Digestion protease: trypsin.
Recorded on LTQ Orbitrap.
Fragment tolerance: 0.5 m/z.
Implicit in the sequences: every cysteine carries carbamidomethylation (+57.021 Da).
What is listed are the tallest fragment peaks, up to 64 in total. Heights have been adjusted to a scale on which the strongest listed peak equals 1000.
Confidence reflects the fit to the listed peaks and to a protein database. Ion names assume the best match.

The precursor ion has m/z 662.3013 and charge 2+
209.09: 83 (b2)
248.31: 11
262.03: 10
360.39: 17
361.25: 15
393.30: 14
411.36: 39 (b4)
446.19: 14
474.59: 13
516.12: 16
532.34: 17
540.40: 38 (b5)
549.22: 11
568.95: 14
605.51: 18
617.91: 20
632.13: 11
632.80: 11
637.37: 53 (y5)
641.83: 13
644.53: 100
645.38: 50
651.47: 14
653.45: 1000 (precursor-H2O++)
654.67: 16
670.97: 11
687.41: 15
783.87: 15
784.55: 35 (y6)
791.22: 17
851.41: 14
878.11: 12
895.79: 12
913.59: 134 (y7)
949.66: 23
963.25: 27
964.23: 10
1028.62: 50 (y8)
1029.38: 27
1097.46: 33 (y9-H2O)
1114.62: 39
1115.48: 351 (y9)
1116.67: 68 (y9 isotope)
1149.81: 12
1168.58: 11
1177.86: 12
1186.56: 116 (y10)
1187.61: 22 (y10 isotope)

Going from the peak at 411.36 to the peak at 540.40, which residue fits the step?
The residue mass of glutamate (E) is 129.04, which matches the gap of 129.04.

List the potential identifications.
HASDEFYLGER
Conf.: 99%